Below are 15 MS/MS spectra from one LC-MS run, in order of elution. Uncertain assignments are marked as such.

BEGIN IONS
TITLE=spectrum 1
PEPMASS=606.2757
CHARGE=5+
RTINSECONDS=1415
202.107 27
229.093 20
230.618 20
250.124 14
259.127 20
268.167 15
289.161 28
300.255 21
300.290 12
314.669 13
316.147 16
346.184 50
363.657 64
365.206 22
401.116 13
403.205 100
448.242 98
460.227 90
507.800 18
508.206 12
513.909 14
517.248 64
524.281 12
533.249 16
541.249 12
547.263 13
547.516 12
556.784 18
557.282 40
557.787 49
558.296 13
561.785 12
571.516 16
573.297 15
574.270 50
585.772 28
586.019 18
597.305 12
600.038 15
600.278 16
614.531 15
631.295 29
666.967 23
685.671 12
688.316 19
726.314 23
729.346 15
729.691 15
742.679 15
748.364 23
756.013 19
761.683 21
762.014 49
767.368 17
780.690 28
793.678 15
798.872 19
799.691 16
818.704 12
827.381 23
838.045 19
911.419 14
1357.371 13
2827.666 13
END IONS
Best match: RAHT(ph)PTPGIYMGRPTHSGGGGGGGGGGGGGGGGR - 85%; or something unlisted - 15%
Annotated peaks: 202.107 is y5^2; 229.093 is int. GGGG; 230.618 is y6^2; 259.127 is y7^2; 268.167 is int. PGI; 289.161 is y3; 316.147 is y9^2; 346.184 is y4; 363.657 is b6-18^2; 365.206 is b3; 403.205 is y5; 448.242 is b4-98; 460.227 is y6; 517.248 is y7; 574.270 is y8; 631.295 is y9; 688.316 is y10; 726.314 is b6-18; 742.679 is b22^3; 761.683 is b23^3; 762.014 is y28^3; 780.690 is b24^3; 799.691 is b25^3; 818.704 is b26^3

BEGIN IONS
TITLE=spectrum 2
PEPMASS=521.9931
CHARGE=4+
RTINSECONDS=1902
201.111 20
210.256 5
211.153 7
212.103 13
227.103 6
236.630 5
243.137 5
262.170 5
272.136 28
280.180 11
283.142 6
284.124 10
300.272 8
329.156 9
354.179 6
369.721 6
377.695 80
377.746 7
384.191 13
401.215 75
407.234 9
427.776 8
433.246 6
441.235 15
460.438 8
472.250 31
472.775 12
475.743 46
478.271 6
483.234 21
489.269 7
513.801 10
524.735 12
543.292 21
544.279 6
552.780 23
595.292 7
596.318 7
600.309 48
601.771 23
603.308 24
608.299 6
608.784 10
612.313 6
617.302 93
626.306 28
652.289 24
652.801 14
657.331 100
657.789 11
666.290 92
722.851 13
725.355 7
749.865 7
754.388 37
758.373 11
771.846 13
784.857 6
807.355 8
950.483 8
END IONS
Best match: RDGPGLERS(ph)PGEPGGAAPER - 99%
Annotated peaks: 201.111 is y3^2; 212.103 is int. GPG; 227.103 is int. EP; 236.630 is y4^2; 272.136 is b2; 283.142 is int. PGGA; 284.124 is int. PGE; 329.156 is b3; 354.179 is b7-18^2; 377.695 is y8^2; 384.191 is y3-17; 401.215 is y3; 441.235 is b8^2; 472.250 is y4; 475.743 is b9-98^2; 483.234 is b5; 524.735 is b9^2; 543.292 is y5; 552.780 is b11-98^2; 596.318 is b6; 600.309 is y6; 601.771 is b11^2; 617.302 is b12-98^2; 657.331 is y7; 657.789 is b12-17^2; 666.290 is b12^2; 722.851 is b15-98^2; 725.355 is b7; 754.388 is y8; 758.373 is b16-98^2; 771.846 is b15^2; 807.355 is b16^2; 950.483 is b9-98

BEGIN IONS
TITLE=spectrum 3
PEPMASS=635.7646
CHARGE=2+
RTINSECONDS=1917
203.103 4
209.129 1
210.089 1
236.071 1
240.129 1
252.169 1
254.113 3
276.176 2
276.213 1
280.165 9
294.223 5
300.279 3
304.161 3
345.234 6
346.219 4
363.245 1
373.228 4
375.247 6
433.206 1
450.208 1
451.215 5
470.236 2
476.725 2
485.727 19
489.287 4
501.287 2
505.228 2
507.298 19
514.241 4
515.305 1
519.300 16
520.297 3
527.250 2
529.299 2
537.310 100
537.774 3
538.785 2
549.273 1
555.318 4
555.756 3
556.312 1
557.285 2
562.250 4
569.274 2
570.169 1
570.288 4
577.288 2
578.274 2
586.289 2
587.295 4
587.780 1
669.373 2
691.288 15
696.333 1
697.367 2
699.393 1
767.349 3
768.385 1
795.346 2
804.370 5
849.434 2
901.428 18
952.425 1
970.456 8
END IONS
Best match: TTS(ph)PLEEEER - 99%
Annotated peaks: 203.103 is b2; 304.161 is y2; 433.206 is y3; 451.215 is y7^2; 485.727 is y8-98^2; 562.250 is y4; 691.288 is y5; 804.370 is y6; 901.428 is y7; 970.456 is y8-98

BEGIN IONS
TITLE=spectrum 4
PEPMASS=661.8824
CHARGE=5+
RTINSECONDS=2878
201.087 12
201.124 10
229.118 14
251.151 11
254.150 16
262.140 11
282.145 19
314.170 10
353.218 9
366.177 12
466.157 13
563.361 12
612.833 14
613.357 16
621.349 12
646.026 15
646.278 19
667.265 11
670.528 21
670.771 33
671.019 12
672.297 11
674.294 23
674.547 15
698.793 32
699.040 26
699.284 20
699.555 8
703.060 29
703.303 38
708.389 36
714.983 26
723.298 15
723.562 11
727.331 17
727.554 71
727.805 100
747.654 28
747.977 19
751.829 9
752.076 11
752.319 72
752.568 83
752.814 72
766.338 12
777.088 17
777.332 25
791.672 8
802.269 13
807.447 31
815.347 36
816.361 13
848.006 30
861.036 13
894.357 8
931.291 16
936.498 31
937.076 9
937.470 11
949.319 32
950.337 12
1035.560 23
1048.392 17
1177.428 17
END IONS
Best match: EAVVDLHADDS(ph)RISEDETERNGDDGTHDK - 30%; or EAVVDLHADDSRIS(ph)EDETERNGDDGTHDK - 20%; or EAVVDLHADDSRISEDET(ph)ERNGDDGTHDK - 10%; or something unlisted - 40%
The fragments leave the site open.
Annotated peaks for the leading candidate: 201.087 is b2; 262.140 is y2; 282.145 is b3-18; 672.297 is y6; 848.006 is y22^3; 894.357 is y16-17^2

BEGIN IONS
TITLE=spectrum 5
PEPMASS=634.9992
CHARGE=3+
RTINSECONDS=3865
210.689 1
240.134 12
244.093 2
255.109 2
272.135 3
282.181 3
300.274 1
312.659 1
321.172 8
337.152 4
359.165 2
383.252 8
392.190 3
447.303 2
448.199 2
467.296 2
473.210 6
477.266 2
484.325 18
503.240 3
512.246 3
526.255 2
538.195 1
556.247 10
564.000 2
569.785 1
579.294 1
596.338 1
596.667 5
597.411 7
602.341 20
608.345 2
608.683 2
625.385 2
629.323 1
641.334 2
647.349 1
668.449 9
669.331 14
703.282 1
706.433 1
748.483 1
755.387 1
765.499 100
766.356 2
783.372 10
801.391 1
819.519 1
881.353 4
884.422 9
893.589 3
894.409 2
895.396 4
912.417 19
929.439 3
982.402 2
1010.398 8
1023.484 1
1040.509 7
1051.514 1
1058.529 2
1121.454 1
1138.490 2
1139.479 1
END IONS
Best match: DRSNT(ph)LNEKPALPVIR - 95%
Annotated peaks: 244.093 is int. NE; 255.109 is b2-17; 272.135 is b2; 282.181 is int. PAL; 359.165 is b3; 383.252 is y7^2; 392.190 is b7-98^2; 447.303 is y8^2; 467.296 is y4-17; 473.210 is b4; 484.325 is y4; 538.195 is int. T(ph)LNE; 556.247 is b5-98; 597.411 is y5; 602.341 is parent-98^3; 625.385 is y11^2; 629.323 is parent-17^3; 668.449 is y6; 669.331 is b6-98; 748.483 is y7-17; 765.499 is y7; 783.372 is b7-98; 881.353 is b7; 893.589 is y8; 912.417 is b8-98; 982.402 is a8; 1010.398 is b8; 1040.509 is b9-98; 1121.454 is b9-17; 1138.490 is b9

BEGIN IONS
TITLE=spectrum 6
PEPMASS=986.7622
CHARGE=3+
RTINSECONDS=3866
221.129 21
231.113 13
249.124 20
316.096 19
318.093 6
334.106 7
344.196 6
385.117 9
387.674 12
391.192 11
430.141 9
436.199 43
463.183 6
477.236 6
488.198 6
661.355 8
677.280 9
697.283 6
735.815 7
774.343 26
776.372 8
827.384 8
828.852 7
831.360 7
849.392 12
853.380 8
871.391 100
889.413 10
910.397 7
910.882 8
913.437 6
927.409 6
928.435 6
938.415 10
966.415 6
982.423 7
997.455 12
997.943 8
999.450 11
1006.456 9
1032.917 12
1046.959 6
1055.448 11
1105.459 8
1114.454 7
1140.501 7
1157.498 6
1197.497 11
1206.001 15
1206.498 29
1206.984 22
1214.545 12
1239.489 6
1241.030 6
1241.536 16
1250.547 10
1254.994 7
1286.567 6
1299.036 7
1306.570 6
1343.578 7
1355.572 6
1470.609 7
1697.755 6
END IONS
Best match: FTIDSDAVSASS(ph)PEKESQQPPGGGDTDR - 75%; or FTIDSDAVSAS(ph)SPEKESQQPPGGGDTDR - 20%
The fragments leave the site open.
Annotated peaks for the leading candidate: 221.129 is a2; 231.113 is b2-18; 249.124 is b2; 318.093 is int. DSD; 344.196 is b3-18; 387.674 is y8^2; 391.192 is y3; 436.199 is y9^2; 477.236 is b4; 677.280 is y7; 774.343 is y8; 849.392 is b8; 853.380 is y9-18; 871.391 is y9; 927.409 is y18-98^2; 982.423 is y10-17; 999.450 is y10; 1006.456 is y20-98^2; 1055.448 is y20^2; 1140.501 is y22^2; 1197.497 is y12-17; 1214.545 is y12; 1241.536 is y24^2; 1299.036 is y25^2; 1306.570 is y26-98^2; 1343.578 is y13; 1355.572 is y26^2; 1697.755 is y16

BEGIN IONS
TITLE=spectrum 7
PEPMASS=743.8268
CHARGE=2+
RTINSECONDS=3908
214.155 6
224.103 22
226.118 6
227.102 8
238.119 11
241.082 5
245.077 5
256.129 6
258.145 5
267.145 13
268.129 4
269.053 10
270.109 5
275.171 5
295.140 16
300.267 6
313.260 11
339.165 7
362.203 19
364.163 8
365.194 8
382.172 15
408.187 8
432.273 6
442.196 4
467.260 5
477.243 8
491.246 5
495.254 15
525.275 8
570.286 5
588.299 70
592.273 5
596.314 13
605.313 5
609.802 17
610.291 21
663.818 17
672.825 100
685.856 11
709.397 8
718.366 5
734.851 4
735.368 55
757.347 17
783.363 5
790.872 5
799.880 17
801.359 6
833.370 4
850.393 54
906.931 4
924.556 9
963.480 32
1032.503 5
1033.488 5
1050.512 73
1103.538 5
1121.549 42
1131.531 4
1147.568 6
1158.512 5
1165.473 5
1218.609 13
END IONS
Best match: TS(ph)PASLDFPESQK - 90%; or T(ph)SPASLDFPESQK - 5%
The fragments leave the site open.
Annotated peaks for the leading candidate: 227.102 is int. PE; 238.119 is int. PAS-18; 256.129 is int. PAS; 258.145 is y2-17; 268.129 is b3-98; 269.053 is b2; 275.171 is y2; 339.165 is b4-98; 362.203 is y3; 442.196 is int. PESQ; 491.246 is y4; 570.286 is y5-18; 588.299 is y5; 609.802 is y11^2; 735.368 is y6; 833.370 is y7-17; 850.393 is y7; 963.480 is y8; 1032.503 is y9-18; 1033.488 is y9-17; 1050.512 is y9; 1103.538 is y10-18; 1121.549 is y10; 1218.609 is y11

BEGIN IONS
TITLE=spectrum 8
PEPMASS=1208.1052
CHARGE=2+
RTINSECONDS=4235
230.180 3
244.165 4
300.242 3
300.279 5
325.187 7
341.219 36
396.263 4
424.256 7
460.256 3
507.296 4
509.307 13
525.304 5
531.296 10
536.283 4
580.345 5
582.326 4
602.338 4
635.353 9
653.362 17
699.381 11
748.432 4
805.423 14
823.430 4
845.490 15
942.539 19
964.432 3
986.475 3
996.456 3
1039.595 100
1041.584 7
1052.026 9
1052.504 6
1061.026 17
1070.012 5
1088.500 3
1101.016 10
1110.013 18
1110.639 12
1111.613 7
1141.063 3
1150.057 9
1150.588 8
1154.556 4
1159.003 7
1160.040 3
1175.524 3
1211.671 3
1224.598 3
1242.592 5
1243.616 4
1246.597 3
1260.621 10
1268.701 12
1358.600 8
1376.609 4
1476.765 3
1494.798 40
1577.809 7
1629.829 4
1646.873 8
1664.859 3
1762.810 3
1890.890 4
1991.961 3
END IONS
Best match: GPVAVTGAST(ph)PEGTAPPPPAAPAPPK - 75%; or GPVAVTGAS(ph)TPEGTAPPPPAAPAPPK - 20%
The fragments leave the site open.
Annotated peaks for the leading candidate: 244.165 is y2; 325.187 is b4; 341.219 is y3; 396.263 is a5; 424.256 is b5; 460.256 is int. PPPPA; 507.296 is b6-18; 509.307 is y5; 525.304 is b6; 531.296 is int. PPPPAA; 580.345 is y6; 582.326 is b7; 635.353 is b8-18; 653.362 is b8; 699.381 is y15^2; 748.432 is y8; 823.430 is b10-98; 845.490 is y9; 942.539 is y10; 1039.595 is y11; 1110.639 is y12; 1211.671 is y13; 1268.701 is y14; 1358.600 is b15-18; 1376.609 is b15; 1494.798 is y16; 1664.859 is y18-98; 1890.890 is y20; 1991.961 is y21

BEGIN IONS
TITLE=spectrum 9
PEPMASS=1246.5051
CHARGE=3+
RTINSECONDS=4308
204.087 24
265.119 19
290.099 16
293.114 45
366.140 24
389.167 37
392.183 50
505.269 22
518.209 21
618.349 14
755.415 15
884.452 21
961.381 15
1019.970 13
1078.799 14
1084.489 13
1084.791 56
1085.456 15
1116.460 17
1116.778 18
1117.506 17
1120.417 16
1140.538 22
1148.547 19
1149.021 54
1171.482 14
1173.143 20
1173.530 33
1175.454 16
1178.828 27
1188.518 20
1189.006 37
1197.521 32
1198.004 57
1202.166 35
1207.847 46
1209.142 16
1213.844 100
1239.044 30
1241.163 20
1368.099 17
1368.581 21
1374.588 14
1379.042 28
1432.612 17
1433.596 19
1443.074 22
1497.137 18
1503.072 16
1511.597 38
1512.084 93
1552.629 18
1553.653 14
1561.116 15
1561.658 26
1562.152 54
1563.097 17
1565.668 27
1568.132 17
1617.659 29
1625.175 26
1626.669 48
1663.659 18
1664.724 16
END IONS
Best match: EYVLLHESSDTSEIDRKDDEDEEEEEEVS(ph)DS - 90%; or EYVLLHESSDTSEIDRKDDEDEEEEEEVSDS(ph) - 5%
The fragments leave the site open.
Annotated peaks for the leading candidate: 265.119 is a2; 290.099 is y3-98; 293.114 is b2; 389.167 is y4-98; 392.183 is b3; 505.269 is b4; 518.209 is y5-98; 618.349 is b5; 755.415 is b6; 884.452 is b7; 961.381 is y16-98^2; 1173.530 is b10; 1213.844 is parent-98^3; 1239.044 is b21^2; 1368.099 is b23^2; 1432.612 is b24^2; 1443.074 is y25-98^2; 1497.137 is b25^2; 1511.597 is y26-98^2; 1552.629 is b26-18^2; 1561.658 is b26^2; 1562.152 is b26^2 M+1; 1568.132 is y27-98^2; 1617.659 is b27-17^2

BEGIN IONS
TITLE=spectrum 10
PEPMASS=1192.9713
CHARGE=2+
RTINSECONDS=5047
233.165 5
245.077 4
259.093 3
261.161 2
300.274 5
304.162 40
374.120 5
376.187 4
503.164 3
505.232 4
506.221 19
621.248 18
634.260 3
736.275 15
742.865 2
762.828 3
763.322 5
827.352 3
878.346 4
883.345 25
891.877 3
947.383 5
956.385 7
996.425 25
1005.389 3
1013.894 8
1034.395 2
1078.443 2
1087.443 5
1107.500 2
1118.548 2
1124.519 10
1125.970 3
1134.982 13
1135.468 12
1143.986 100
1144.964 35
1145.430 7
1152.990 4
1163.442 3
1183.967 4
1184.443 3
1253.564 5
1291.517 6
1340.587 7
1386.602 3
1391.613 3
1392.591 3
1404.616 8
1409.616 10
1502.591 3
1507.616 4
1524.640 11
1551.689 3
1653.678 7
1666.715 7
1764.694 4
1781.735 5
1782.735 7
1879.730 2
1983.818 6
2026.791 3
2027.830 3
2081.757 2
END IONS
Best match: LFDEEEDS(ph)SEKLFDDSDER - 95%
Annotated peaks: 233.165 is a2; 245.077 is int. DE; 259.093 is int. EE; 261.161 is b2; 304.162 is y2; 374.120 is int. DEE; 376.187 is b3; 503.164 is int. DEEE; 505.232 is b4; 506.221 is y4; 621.248 is y5; 634.260 is b5; 736.275 is y6; 762.828 is y13-98^2; 763.322 is b6; 827.352 is y14-98^2; 878.346 is b7; 883.345 is y7; 891.877 is y15-98^2; 956.385 is y16-98^2; 996.425 is y8; 1005.389 is y16^2; 1013.894 is y17-98^2; 1034.395 is b9-98; 1087.443 is y18-98^2; 1107.500 is y9-17; 1124.519 is y9; 1143.986 is parent-98^2; 1163.442 is b10-98; 1183.967 is parent-18^2; 1184.443 is parent-17^2; 1253.564 is y10; 1291.517 is b11-98; 1340.587 is y11; 1404.616 is b12-98; 1409.616 is y12-98; 1502.591 is b12; 1507.616 is y12; 1524.640 is y13-98; 1551.689 is b13-98; 1653.678 is y14-98; 1666.715 is b14-98; 1764.694 is b14; 1781.735 is b15-98; 1782.735 is y15-98; 1879.730 is b15; 1983.818 is b17-98; 2026.791 is y17-98; 2081.757 is b17

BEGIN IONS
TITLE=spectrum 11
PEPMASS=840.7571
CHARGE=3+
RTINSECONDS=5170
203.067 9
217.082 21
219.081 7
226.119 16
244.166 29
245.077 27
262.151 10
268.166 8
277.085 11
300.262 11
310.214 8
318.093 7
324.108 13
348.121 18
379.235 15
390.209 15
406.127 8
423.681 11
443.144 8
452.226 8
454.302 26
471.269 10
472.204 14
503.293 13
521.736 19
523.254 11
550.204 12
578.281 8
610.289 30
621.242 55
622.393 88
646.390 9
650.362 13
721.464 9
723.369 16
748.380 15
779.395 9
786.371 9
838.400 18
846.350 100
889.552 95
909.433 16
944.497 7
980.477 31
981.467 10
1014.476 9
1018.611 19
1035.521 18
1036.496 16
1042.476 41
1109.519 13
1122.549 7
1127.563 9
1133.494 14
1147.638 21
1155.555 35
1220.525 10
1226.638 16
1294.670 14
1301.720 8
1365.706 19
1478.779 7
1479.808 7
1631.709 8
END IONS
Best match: RS(ph)PEAPQPVIAM(ox)EEPAVPAPLPK - 99%
Annotated peaks: 219.081 is int. AM(ox); 226.119 is int. PQ; 244.166 is y2; 268.166 is int. PAV; 277.085 is int. M(ox)E; 310.214 is int. PVI; 324.108 is b2; 348.121 is int. AM(ox)E; 379.235 is int. PAPL; 406.127 is int. M(ox)EE; 423.681 is b7^2; 452.226 is b4-98; 454.302 is y4; 472.204 is b8^2; 521.736 is b9^2; 523.254 is b5-98; 550.204 is b4; 578.281 is b10^2; 621.242 is b5; 622.393 is y6; 721.464 is y7; 748.380 is b7-98; 846.350 is b7; 889.552 is y9; 944.497 is b9-98; 1014.476 is a9; 1042.476 is b9; 1127.563 is a10; 1147.638 is y11; 1155.555 is b10; 1294.670 is y12; 1365.706 is y13; 1478.779 is y14; 1631.709 is b14

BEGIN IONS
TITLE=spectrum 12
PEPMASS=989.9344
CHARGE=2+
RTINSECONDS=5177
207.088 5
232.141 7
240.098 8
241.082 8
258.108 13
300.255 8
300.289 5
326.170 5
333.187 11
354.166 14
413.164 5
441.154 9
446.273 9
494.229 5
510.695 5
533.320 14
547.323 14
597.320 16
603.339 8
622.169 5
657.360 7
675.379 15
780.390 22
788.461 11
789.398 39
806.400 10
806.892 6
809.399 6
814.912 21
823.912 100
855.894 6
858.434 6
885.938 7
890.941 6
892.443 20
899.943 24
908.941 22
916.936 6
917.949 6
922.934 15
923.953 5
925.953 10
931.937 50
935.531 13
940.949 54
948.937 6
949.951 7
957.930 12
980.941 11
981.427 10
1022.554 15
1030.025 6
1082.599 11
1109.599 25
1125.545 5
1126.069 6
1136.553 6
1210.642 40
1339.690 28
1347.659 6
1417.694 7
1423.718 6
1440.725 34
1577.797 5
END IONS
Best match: M(ox)SS(ph)HTETSSFLQTLTGR - 65%; or M(ox)S(ph)SHTETSSFLQTLTGR - 35%
The fragments leave the site open.
Annotated peaks for the leading candidate: 232.141 is y2; 333.187 is y3; 441.154 is b4-98; 446.273 is y4; 547.323 is y5; 597.320 is y11-17^2; 622.169 is b5-18; 657.360 is y6-18; 675.379 is y6; 780.390 is y14-18^2; 788.461 is y7; 789.398 is y14^2; 823.912 is y15-98^2; 935.531 is y8; 940.949 is parent-98^2; 957.930 is parent-64^2; 980.941 is parent-18^2; 981.427 is parent-17^2; 1022.554 is y9; 1109.599 is y10; 1210.642 is y11; 1339.690 is y12; 1423.718 is y13-17; 1440.725 is y13; 1577.797 is y14

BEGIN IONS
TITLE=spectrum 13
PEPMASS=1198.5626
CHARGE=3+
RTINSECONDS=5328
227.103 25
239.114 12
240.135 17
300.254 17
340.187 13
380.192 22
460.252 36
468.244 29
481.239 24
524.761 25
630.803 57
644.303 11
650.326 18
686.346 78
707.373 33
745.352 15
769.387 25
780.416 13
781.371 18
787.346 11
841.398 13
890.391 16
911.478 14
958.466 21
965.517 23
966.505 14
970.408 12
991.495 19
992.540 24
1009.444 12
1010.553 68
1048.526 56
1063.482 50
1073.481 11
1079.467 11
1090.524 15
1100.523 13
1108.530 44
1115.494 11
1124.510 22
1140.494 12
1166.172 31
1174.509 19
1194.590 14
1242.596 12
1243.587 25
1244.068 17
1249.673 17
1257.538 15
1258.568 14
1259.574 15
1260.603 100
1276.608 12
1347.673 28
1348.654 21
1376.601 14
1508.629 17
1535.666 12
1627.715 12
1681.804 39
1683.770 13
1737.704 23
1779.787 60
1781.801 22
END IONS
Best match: SSVKT(ph)PETVVPAAPELQPSTSTDQPVT(ph)PEPTSR - 40%; or S(ph)SVKTPETVVPAAPELQPSTSTDQPVT(ph)PEPTSR - 30%; or SS(ph)VKTPETVVPAAPELQPSTSTDQPVT(ph)PEPTSR - 15%; or something unlisted - 15%
The fragments leave the site open.
Annotated peaks for the leading candidate: 227.103 is int. PE; 240.135 is int. PAA; 340.187 is int. PEL; 460.252 is y4; 468.244 is int. PELQ; 686.346 is y6; 769.387 is y7-98; 841.398 is y16-98^2; 890.391 is y16^2; 911.478 is b9-98; 965.517 is y9-98; 991.495 is b19-17^2; 1009.444 is b9; 1010.553 is b10-98; 1063.482 is y9; 1090.524 is b10-18; 1108.530 is b10; 1115.494 is y20-17^2; 1174.509 is y10-17; 1194.590 is y23-98^2; 1243.587 is y23^2; 1249.673 is b13-98; 1259.574 is b12-17; 1276.608 is b12; 1347.673 is b13; 1681.804 is y16-98; 1779.787 is y16

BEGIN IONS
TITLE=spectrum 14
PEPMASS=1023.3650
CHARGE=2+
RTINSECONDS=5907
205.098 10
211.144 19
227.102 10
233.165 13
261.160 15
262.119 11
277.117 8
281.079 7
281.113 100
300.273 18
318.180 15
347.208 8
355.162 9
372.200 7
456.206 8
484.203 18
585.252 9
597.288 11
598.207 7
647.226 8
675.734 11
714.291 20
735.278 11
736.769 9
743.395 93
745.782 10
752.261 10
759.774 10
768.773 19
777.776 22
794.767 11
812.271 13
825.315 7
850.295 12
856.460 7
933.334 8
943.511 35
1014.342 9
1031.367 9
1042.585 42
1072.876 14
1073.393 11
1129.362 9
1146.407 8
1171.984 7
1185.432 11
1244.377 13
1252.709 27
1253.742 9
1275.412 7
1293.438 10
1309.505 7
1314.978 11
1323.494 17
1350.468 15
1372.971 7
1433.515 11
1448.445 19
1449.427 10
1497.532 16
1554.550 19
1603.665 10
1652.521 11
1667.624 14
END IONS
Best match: KEES(ph)EESDDDM(ox)GFGLFD - 99%
Annotated peaks: 262.119 is int. GFG; 281.113 is y2; 318.180 is int. FGL; 456.206 is b4-98; 585.252 is b5-98; 647.226 is b11-98^2; 675.734 is b12-98^2; 714.291 is b6-98; 777.776 is b14-98^2; 812.271 is b6; 1014.342 is b8; 1031.367 is b9-98; 1129.362 is b9; 1146.407 is b10-98; 1244.377 is b10; 1293.438 is b11-98; 1350.468 is b12-98; 1448.445 is b12; 1497.532 is b13-98; 1554.550 is b14-98; 1652.521 is b14; 1667.624 is b15-98

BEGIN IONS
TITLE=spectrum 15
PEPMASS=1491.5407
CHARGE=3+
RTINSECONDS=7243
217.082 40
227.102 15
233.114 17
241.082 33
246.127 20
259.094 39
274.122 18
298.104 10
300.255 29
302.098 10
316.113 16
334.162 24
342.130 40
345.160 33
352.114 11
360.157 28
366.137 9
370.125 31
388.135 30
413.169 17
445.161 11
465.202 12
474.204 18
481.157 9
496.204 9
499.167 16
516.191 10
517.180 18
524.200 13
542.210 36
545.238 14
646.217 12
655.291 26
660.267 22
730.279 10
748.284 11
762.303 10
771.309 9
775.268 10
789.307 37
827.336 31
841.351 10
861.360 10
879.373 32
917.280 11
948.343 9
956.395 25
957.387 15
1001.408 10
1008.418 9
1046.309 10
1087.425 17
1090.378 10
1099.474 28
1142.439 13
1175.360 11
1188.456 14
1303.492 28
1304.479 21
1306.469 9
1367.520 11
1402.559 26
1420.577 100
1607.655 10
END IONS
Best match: C(cam)LAEADEPNVT(ph)S(ph)EEEEEEEEEEEGEPEDAELGDEMTDV - 90%
Annotated peaks: 233.114 is y2; 246.127 is a2; 274.122 is b2; 298.104 is int. EAD-18; 302.098 is int. GDE; 316.113 is int. EAD; 334.162 is y3; 342.130 is int. DEP; 345.160 is b3; 370.125 is int. EEE-18; 388.135 is int. EEE; 413.169 is int. ADEP; 445.161 is int. EADE; 465.202 is y4; 474.204 is b4; 517.180 is int. EEEE; 542.210 is int. PEDAE; 545.238 is b5; 655.291 is int. PEDAEL; 660.267 is b6; 748.284 is y7-18; 771.309 is b7-18; 789.307 is b7; 861.360 is y8-18; 879.373 is y8; 1008.418 is y9; 1099.474 is b10; 1402.559 is y13-18; 1420.577 is y13

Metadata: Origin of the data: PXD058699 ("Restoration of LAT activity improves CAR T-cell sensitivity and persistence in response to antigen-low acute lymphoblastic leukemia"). The sample was prepared from Homo sapiens. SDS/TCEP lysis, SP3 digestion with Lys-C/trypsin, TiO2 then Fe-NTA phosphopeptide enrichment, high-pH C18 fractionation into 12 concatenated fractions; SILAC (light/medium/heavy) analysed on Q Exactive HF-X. The sample: strain: Jurkat (CD22BBz CAR clone) co-incubated with NALM6; material: cells; time: 15 min co-incubation; extract: phosphopeptides (TiO2 and Fe-NTA enrichment); fraction: high pH fraction 5. Digestion of the proteins employed trypsin. Mass spectrometer: Q Exactive HF-X. Fragmentation method: HCD.